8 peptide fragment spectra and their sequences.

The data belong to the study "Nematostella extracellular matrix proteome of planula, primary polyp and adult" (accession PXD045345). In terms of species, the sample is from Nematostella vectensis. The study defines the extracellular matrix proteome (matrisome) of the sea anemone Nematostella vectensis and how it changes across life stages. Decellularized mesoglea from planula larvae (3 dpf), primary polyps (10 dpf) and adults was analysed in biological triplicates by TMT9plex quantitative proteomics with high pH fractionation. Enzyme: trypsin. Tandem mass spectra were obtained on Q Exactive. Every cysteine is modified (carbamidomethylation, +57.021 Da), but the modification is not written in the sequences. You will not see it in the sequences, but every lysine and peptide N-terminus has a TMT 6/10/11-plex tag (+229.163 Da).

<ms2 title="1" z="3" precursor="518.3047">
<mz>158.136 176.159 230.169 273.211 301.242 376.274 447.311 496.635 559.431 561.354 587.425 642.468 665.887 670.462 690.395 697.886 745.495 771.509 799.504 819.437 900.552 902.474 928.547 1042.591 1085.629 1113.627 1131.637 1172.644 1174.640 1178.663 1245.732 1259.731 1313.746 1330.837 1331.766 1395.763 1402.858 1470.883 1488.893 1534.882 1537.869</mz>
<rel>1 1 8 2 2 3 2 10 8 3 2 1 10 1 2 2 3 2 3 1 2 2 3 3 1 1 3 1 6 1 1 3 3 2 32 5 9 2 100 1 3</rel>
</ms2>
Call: KM(ox)EENAK - fairly confident
Calculated mass: 1551.8899 Da
Error: +1.5 ppm
Source protein: EF-hand domain-containing protein (NEMVEDRAFT_v1g131227, A7STK5)
Organism: Nematostella vectensis
Neutral mass: 1551.892 Da
Ion assignments:
- tag ion, 230.169
- y1+, 376.274
- y2+, 447.311
- a1+, 559.431
- y3+, 561.354
- b1+, 587.425
- b2-CH4SO+, 670.462
- y4+, 690.395
- b3-CH4SO+, 799.504
- y5+, 819.437
- y6-CH4SO+, 902.474
- b4-CH4SO+, 928.547
- b5-CH4SO+, 1042.591
- b6-CH4SO+, 1113.627

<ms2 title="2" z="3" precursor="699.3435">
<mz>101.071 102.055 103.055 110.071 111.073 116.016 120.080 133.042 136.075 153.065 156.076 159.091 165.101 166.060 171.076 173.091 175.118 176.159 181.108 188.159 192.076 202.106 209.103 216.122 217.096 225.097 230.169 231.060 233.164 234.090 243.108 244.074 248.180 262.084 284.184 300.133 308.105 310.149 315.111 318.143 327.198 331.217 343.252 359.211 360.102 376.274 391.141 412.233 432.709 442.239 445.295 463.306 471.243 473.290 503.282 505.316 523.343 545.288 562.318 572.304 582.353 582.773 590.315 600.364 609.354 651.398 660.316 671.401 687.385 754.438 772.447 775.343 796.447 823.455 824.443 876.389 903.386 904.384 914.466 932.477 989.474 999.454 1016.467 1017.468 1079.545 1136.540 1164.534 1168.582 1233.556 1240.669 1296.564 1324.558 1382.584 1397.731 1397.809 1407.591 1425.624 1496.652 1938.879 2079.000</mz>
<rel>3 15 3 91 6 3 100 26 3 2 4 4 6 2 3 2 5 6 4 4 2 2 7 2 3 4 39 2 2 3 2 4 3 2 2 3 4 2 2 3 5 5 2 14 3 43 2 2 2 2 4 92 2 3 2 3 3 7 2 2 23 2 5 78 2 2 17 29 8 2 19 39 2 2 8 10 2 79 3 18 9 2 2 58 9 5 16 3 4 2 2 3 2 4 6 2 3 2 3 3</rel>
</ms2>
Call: EWDDELFCTAHSK - confident
Calculated mass: 2095.0086 Da
Error: +0.0 ppm
Source protein: GH18 domain-containing protein (NEMVEDRAFT_v1g171613, A7SKK4)
Organism: Nematostella vectensis
Neutral mass: 2095.009 Da
Ion assignments:
- imm. E, 102.055
- imm. H, 110.071
- imm. H 13C, 111.073
- imm. F, 120.080
- imm. C(cam), 133.042
- imm. W, 159.091
- internal TA, 173.091
- internal AH-CO, 181.108
- internal AH, 209.103
- internal HS, 225.097
- tag ion, 230.169
- internal DD, 231.060
- internal CT-CO, 234.090
- internal CT-H2O, 244.074
- internal CT, 262.084
- internal FC, 308.105
- internal TAH, 310.149
- y4-H2O++, 327.198
- a1+, 331.217
- b1+, 359.211
- internal DDE, 360.102
- y1+, 376.274
- y2-H2O+, 445.295
- y2+, 463.306
- b2+, 545.288
- y3-H2O+, 582.353
- y3+, 600.364
- b3+, 660.316
- y4+, 671.401
- y5-H2O+, 754.438
- y5+, 772.447
- b4+, 775.343
- a5+, 876.389
- b5+, 904.384
- y6-H2O+, 914.466
- y6+, 932.477
- a6+, 989.474
- b6-H2O+, 999.454
- b6+, 1017.468
- y7+, 1079.545
- a7+, 1136.540
- b7+, 1164.534
- a8+, 1296.564
- b8+, 1324.558
- b9-H2O+, 1407.591
- b9+, 1425.624
- b10+, 1496.652

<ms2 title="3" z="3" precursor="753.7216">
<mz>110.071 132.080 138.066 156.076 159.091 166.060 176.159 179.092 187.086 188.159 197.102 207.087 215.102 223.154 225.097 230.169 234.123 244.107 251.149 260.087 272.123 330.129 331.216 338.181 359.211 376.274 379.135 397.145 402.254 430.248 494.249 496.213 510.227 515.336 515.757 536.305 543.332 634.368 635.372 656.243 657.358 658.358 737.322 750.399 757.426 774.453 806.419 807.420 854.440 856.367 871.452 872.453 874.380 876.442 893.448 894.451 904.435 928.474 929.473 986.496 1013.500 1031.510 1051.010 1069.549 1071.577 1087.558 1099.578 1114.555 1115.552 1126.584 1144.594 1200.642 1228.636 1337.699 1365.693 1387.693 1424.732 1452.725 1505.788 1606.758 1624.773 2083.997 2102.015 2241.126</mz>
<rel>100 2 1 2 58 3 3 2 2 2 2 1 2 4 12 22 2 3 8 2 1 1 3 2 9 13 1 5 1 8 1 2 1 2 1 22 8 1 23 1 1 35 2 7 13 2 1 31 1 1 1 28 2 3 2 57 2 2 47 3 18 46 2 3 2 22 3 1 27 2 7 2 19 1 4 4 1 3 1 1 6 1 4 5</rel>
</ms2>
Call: EALDVDGWLHSGDVCK - confident
Calculated mass: 2258.1407 Da
Error: +1.0 ppm
Source protein: long-chain-fatty-acid--CoA ligase (NEMVEDRAFT_v1g231022, A7SW65)
Organism: Nematostella vectensis
Neutral mass: 2258.143 Da
Ion assignments:
- imm. H, 110.071
- imm. W, 159.091
- internal HS-CO, 197.102
- internal HS-H2O, 207.087
- internal DV, 215.102
- internal LH-CO, 223.154
- internal HS, 225.097
- tag ion, 230.169
- internal GW, 244.107
- internal LH, 251.149
- internal SGD, 260.087
- internal VDG, 272.123
- internal DVD, 330.129
- a1+, 331.216
- internal LHS, 338.181
- b1+, 359.211
- y1+, 376.274
- internal HSGD, 397.145
- a2+, 402.254
- b2+, 430.248
- internal GWLH, 494.249
- a3+, 515.336
- y2+, 536.305
- b3+, 543.332
- y3+, 635.372
- b4+, 658.358
- y4+, 750.399
- b5+, 757.426
- y5+, 807.420
- b6-H2O+, 854.440
- b6+, 872.453
- y6-H2O+, 876.442
- y6+, 894.451
- b7+, 929.473
- y7-H2O+, 1013.500
- y7+, 1031.510
- a8+, 1087.558
- b8+, 1115.552
- y8-H2O+, 1126.584
- y8+, 1144.594
- a9+, 1200.642
- b9+, 1228.636
- a10+, 1337.699
- b10+, 1365.693
- y10+, 1387.693
- a11+, 1424.732
- b11+, 1452.725
- b13-H2O+, 1606.758
- b13+, 1624.773

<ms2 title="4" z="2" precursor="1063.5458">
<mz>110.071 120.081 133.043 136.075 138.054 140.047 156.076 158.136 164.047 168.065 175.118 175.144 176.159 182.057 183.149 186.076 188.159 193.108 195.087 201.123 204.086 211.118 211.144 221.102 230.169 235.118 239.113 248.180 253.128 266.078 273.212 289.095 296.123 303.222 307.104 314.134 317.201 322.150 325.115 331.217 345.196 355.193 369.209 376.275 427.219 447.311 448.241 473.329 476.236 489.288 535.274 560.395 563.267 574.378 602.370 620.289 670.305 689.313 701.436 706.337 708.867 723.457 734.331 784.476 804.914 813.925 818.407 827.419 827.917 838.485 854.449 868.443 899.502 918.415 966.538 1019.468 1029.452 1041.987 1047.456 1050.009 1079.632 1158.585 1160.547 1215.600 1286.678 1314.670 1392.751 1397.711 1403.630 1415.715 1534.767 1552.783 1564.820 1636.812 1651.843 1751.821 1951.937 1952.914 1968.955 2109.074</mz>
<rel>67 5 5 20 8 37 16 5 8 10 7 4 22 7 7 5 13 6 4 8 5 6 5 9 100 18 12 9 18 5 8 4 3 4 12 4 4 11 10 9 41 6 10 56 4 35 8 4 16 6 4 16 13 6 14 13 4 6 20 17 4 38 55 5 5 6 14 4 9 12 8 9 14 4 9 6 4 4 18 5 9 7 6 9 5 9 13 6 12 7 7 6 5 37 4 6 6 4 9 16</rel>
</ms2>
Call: DMSGNPSELQDYLAK - confident
Calculated mass: 2125.0767 Da
Error: +0.2 ppm
Source protein: Membrane palmitoylated protein 2 (NEMVEDRAFT_v1g116416, A7SFE0)
Organism: Nematostella vectensis
Neutral mass: 2125.077 Da
Ion assignments:
- imm. Y, 136.075
- tag ion, 230.169
- internal PSE-H2O, 296.123
- internal PSE, 314.134
- a1+, 317.201
- b1+, 345.196
- y1+, 376.275
- internal PSEL, 427.219
- y2+, 447.311
- a2+, 448.241
- b2+, 476.236
- a3+, 535.274
- y3+, 560.395
- b3+, 563.267
- b4+, 620.289
- internal PSELQD, 670.305
- a5+, 706.337
- y4+, 723.457
- b5+, 734.331
- y5+, 838.485
- b7+, 918.415
- y6+, 966.538
- a8+, 1019.468
- b8-H2O+, 1029.452
- b8+, 1047.456
- y7+, 1079.632
- b9+, 1160.547
- y10+, 1392.751
- b11+, 1403.630

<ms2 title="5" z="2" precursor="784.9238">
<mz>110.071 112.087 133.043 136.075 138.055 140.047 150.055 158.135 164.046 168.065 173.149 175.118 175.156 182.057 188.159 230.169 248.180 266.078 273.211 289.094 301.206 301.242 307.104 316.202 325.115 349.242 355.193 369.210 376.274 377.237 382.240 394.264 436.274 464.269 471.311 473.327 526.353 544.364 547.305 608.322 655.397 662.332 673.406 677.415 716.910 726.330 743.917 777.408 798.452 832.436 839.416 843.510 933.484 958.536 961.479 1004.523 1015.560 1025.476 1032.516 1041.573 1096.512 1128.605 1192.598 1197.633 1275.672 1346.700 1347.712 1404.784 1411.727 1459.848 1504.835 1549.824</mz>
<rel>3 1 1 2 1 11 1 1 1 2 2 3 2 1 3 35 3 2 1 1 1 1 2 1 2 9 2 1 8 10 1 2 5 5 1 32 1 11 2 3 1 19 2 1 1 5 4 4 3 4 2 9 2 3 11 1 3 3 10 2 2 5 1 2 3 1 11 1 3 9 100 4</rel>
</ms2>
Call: FSM(ox)DIGEAPK - confident
Calculated mass: 1567.8322 Da
Error: +0.6 ppm
Source protein: Transmembrane emp24 domain-containing protein (v1g194562, A7SXK3)
Organism: Nematostella vectensis
Neutral mass: 1567.833 Da
Ion assignments:
- tag ion, 230.169
- a1+, 349.242
- y1+, 376.274
- b1+, 377.237
- a2+, 436.274
- b2+, 464.269
- y2+, 473.327
- y3-H2O+, 526.353
- y3+, 544.364
- b3-CH4SO+, 547.305
- y4-H2O+, 655.397
- b4-CH4SO+, 662.332
- y4+, 673.406
- b4+, 726.330
- b6-CH4SO+, 832.436
- b5+, 839.416
- y6+, 843.510
- y7+, 958.536
- b7-CH4SO+, 961.479
- b7+, 1025.476
- b8-CH4SO+, 1032.516
- y8-CH4SO+, 1041.573
- b8+, 1096.512
- y9-CH4SO+, 1128.605
- y9+, 1192.598

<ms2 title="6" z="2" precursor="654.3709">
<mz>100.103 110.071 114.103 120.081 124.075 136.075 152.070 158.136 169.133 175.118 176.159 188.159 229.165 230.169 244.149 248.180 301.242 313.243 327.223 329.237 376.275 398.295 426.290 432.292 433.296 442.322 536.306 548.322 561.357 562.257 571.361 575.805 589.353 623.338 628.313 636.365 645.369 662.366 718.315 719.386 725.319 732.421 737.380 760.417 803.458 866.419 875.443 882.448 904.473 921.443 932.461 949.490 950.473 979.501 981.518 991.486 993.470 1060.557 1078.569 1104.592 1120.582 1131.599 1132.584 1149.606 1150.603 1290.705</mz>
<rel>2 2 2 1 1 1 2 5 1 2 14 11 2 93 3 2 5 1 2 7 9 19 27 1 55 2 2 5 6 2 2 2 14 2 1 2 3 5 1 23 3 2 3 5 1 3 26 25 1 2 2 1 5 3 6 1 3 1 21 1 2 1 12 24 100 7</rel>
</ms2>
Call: VIENSCK - fairly confident
Calculated mass: 1306.7321 Da
Error: -3.7 ppm
Neutral mass: 1306.727 Da
Ion assignments:
- tag ion, 230.169
- a1+, 301.242
- b1+, 329.237
- y1+, 376.275
- b2+, 442.322
- y2+, 536.306
- b3+, 571.361
- y3+, 623.338
- p-H2O++, 645.369
- y4+, 737.380
- y5+, 866.419
- a6+, 904.473
- b6+, 932.461
- y6+, 979.501

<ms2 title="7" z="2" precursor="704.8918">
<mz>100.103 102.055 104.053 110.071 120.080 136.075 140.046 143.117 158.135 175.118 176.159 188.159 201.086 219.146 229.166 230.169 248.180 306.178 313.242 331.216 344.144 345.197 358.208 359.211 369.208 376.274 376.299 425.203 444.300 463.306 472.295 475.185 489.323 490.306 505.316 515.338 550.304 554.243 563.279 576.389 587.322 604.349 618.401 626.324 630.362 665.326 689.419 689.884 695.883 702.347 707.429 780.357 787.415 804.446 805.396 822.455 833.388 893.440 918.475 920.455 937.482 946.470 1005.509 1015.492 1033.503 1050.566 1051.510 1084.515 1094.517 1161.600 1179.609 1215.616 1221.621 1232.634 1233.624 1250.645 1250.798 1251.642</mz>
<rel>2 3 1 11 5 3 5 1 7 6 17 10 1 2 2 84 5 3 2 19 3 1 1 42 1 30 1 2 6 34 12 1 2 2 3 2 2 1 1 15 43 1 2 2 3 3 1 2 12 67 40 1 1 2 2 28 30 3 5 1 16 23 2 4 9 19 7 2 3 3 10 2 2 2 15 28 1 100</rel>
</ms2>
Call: ELDDMLSK - confident
Calculated mass: 1407.7685 Da
Error: +0.4 ppm
Source protein: Prosaposin (NEMVEDRAFT_v1g248018, A7SXX5)
Organism: Nematostella vectensis
Neutral mass: 1407.769 Da
Ion assignments:
- imm. E, 102.055
- imm. M, 104.053
- tag ion, 230.169
- a1+, 331.216
- internal LDD, 344.144
- b1+, 359.211
- y1+, 376.274
- a2+, 444.300
- y2+, 463.306
- b2+, 472.295
- internal LDDM, 475.185
- y3+, 576.389
- b3+, 587.322
- y4-H2O+, 689.419
- p-H2O++, 695.883
- b4+, 702.347
- y4+, 707.429
- y5-H2O+, 804.446
- a5+, 805.396
- y5+, 822.455
- b5+, 833.388
- a6+, 918.475
- y6-NH3+, 920.455
- y6+, 937.482
- b6+, 946.470
- a7+, 1005.509
- b7-H2O+, 1015.492
- b7+, 1033.503
- y7+, 1050.566

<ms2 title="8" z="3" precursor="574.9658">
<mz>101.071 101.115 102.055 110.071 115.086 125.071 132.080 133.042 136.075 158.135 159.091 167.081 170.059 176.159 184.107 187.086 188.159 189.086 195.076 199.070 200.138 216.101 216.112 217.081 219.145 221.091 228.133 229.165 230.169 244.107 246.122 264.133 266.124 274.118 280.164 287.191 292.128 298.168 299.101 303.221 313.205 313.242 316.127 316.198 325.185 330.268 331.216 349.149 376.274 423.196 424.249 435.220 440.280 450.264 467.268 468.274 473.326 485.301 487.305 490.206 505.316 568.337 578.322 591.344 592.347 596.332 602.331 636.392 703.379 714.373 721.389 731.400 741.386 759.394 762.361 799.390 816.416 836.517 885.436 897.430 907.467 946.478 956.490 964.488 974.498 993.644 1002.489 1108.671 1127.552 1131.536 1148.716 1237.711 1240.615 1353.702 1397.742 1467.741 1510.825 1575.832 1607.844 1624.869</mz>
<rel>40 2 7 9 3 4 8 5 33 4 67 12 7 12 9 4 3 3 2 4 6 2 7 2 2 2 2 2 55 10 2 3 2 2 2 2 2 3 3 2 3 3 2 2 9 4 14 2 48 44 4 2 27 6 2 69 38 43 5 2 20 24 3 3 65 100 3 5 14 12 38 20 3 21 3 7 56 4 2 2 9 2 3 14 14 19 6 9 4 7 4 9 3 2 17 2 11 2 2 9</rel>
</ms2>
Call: THQYGWESEK - confident
Calculated mass: 1721.8779 Da
Error: -1.3 ppm
Source protein: cysteine desulfurase (NEMVEDRAFT_v1g174585, A7SUT0)
Organism: Nematostella vectensis
Neutral mass: 1721.876 Da
Ion assignments:
- imm. Q, 101.071
- imm. E, 102.055
- imm. H, 110.071
- imm. Y, 136.075
- imm. W, 159.091
- internal ES-CO, 189.086
- internal ES-H2O, 199.070
- internal GW-CO, 216.112
- internal ES, 217.081
- internal YG, 221.091
- tag ion, 230.169
- internal GW, 244.107
- internal QY-CO, 264.133
- internal HQ, 266.124
- internal QY, 292.128
- a1+, 303.221
- internal WE, 316.127
- b1+, 331.216
- internal QYG, 349.149
- y1+, 376.274
- a2+, 440.280
- b2-H2O+, 450.264
- b2+, 468.274
- y2-H2O+, 487.305
- y2+, 505.316
- a3+, 568.337
- b3-H2O+, 578.322
- y3+, 592.347
- b3+, 596.332
- y4-H2O+, 703.379
- y4+, 721.389
- a4+, 731.400
- b4-H2O+, 741.386
- b4+, 759.394
- b5-NH3+, 799.390
- b5+, 816.416
- y5+, 907.467
- y6-H2O+, 946.478
- y6+, 964.488
- a6+, 974.498
- b6+, 1002.489
- y7+, 1127.552
- b7+, 1131.536